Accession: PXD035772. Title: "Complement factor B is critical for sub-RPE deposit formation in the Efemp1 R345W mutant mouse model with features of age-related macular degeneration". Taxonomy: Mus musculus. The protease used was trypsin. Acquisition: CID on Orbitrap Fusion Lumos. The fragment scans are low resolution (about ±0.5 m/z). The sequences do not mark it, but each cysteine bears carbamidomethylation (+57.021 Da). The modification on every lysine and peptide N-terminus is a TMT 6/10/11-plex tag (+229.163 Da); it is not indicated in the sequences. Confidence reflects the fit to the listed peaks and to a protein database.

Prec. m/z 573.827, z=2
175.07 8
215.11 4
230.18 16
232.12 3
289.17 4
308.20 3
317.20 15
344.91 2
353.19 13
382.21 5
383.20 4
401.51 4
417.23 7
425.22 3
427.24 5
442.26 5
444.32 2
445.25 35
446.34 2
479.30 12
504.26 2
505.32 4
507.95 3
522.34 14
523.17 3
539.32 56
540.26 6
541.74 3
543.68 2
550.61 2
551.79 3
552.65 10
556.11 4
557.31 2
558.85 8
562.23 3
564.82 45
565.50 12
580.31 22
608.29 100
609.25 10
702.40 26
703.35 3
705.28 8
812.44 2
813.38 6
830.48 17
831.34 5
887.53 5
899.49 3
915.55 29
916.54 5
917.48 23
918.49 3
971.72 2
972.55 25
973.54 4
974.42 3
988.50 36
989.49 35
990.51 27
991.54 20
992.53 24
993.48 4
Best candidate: SQYPPLGR 99%
Modified residues: only the fixed ones
Share of listed intensity explained: 62%
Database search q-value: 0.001
Source protein: Elongation factor 1-alpha 2 (Eef1a2, P62631)
Position in protein: 416-423
Cleavage: one end was not made by the enzyme
Order not fixed by the main ion series: P5-L6
Labelled peaks: [(608.29, "b3"), (539.32, "y5"), (564.82, "parent-18^2"), (445.25, "b2"), (915.55, "b6"), (702.40, "y6"), (972.55, "b7"), (580.31, "a3"), (830.48, "y7"), (317.20, "b1"), (522.34, "y5-17"), (609.25, "b3+i"), (705.28, "b4"), (175.07, "y1"), (417.23, "a2"), (540.26, "y5+i"), (813.38, "y7-17"), (916.54, "b6+i"), (427.24, "b2-18"), (442.26, "y4"), (887.53, "a6"), (831.34, "y7+i"), (973.54, "b7+i"), (289.17, "a1"), (215.11, "y2-17"), (703.35, "y6+i"), (425.22, "y4-17"), (523.17, "y5-17+i"), (232.12, "y2"), (446.34, "b2+i"), (812.44, "y7-18")]